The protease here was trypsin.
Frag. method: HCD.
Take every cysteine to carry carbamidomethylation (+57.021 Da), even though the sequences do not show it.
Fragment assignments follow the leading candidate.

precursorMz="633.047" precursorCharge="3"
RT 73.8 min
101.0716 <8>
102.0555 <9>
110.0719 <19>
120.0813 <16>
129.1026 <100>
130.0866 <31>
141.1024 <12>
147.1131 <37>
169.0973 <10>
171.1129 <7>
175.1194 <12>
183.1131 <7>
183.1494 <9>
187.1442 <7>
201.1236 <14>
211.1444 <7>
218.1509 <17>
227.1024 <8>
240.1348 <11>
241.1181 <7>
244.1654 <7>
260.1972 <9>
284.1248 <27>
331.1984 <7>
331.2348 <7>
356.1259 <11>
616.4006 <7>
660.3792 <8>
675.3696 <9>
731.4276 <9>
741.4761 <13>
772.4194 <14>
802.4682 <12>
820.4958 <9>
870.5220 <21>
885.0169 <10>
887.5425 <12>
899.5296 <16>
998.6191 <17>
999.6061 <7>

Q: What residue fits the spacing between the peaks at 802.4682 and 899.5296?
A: A gap of 97.0614 fits proline (P), residue mass 97.0528.

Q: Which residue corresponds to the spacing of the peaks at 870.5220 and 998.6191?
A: That is a gap of 128.0971, so it matches lysine (K) (residue mass 128.0950).

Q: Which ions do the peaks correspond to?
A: y1-18 = 129.1026, y1 = 147.1131, y1-17 = 130.0866, internal PAD = 284.1248, b7 = 870.5220, y2 = 218.1509, b8 = 998.6191, y9 = 899.5296, imm(F) = 120.0813, y2-17 = 201.1236, internal PA-28 = 141.1024, y8 = 802.4682, b2-18 = 240.1348, internal PA = 169.0973, y16^2 = 885.0169, y7 = 731.4276, internal PL-28 = 183.1494, y15^2 = 820.4958, imm(E) = 102.0555, b5 = 660.3792, b2-17 = 241.1181, y3 = 331.2348, y6 = 616.4006, internal PL = 211.1444

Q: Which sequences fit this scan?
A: {"KEVFRPLKPADLTALAK": "99%"}

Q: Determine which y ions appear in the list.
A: y1, y2, y3, y6, y7, y8, y9, y15 and y16.

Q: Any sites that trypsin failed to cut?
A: Missed cleavages: 1; C-terminal to K1.

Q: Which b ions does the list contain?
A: b5, b7 and b8.

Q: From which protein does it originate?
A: Mitogen-activated protein kinase kinase kinase kinase 4 (MAP4K4, O95819), residues 731 to 747.